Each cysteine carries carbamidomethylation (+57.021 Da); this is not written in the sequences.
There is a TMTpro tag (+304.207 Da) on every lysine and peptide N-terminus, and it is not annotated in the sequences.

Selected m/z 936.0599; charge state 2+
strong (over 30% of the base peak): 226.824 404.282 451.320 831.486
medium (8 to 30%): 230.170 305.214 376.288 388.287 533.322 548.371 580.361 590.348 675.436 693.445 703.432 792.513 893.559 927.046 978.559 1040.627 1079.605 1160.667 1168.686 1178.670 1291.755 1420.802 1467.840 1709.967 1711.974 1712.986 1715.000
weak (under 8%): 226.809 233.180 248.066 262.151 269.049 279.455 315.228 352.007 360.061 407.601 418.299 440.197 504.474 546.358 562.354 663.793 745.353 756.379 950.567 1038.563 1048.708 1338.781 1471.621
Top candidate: VEGLQFTVLEK (confidence 0.99)
Matched intensity: 61%; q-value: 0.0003; From protein: N-acetyltransferase domain-containing protein (Bd3585, Q6MHG1); Protein positions: 162-172; Taxon: Bdellovibrio bacteriovorus; Neutral mass: 1870.105 Da; Order not fixed by the main ion series: none
Matched peaks: 451.320: y1 | 580.361: y2 | 693.445: y3 | 792.513: y4 | 893.559: y5 | 1040.627: y6 | 1168.686: y7 | 1338.781: y9 | 1467.840: y10 | 404.282: b1 | 533.322: b2 | 590.348: b3 | 703.432: b4 | 831.486: b5 | 978.559: b6 | 1079.605: b7 | 1178.670: b8 | 1291.755: b9 | 1420.802: b10 | 675.436: y3-18 | 1160.667: b8-18 | 376.288: a1 | 562.354: a3 | 950.567: a6 | 927.046: p-18^2 | 305.214: intact tag

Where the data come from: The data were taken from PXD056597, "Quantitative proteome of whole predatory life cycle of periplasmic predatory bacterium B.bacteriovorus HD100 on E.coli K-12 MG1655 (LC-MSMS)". Sampled organism(s): Bdellovibrio bacteriovorus HD100. Digest: trypsin. MS/MS acquired on Orbitrap Fusion Lumos.